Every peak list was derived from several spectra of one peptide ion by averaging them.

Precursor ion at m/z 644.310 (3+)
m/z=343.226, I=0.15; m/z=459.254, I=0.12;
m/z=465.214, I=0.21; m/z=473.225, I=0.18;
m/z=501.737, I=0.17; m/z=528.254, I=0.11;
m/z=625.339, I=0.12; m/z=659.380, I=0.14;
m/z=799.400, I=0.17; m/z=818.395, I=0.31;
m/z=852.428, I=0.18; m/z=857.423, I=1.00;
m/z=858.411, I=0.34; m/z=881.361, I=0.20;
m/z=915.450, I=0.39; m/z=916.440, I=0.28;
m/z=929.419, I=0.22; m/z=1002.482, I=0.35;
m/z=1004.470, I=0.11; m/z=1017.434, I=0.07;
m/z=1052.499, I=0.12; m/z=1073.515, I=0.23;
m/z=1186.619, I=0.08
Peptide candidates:
- GC(cam)SGVFHLASPC(cam)TVDPVK (highly likely, 90%)
Monoisotopic mass: 1929.9077 Da
Backbone bonds with an ion: 7 of 17
Order not shown by the fragments: G1-C2, S3-H7, C12-D15, P16-K18
Assignments: 857.423 = y16 2+, 915.450 = y8, 1002.482 = y9, 818.395 = y7, 916.440 = y8 isotope, 1073.515 = y10, 929.419 = b9, 465.214 = b9 2+, 501.737 = y9 2+, 343.226 = y3, 528.254 = y10-H2O 2+, 1186.619 = y11

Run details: Species: Zea mays. Fragmentation method: CID.